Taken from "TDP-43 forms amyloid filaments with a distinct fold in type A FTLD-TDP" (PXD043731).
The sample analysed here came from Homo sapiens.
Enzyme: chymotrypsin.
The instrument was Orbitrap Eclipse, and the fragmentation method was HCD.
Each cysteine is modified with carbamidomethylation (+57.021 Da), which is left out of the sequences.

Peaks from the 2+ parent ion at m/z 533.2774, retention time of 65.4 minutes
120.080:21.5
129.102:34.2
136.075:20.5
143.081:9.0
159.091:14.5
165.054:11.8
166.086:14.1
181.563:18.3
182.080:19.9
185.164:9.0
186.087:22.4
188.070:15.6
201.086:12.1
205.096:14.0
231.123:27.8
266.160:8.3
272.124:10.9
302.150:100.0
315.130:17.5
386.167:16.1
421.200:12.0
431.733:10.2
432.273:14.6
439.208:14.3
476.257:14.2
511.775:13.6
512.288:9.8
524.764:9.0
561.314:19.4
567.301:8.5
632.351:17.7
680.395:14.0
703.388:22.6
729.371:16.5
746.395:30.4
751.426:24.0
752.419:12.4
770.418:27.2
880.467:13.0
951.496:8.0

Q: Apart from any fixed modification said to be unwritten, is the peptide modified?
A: No, nothing to report.

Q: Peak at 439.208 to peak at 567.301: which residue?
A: It works out to 128.093, which fits lysine (K) (residue mass 128.095).

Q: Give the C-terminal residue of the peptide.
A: Tryptophan [W].

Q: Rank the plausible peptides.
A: ADQALKHPW
P(correct): 99%

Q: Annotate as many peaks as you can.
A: 159.091 = immonium W | 205.096 = y1+ | 302.150 = y2+ | 315.130 = b3+ | 386.167 = b4+ | 421.200 = y3-H2O+ | 431.733 = y7-NH3++ | 439.208 = y3+ | 524.764 = p-NH3++ | 567.301 = y4+ | 680.395 = y5+ | 746.395 = b7-H2O+ | 751.426 = y6+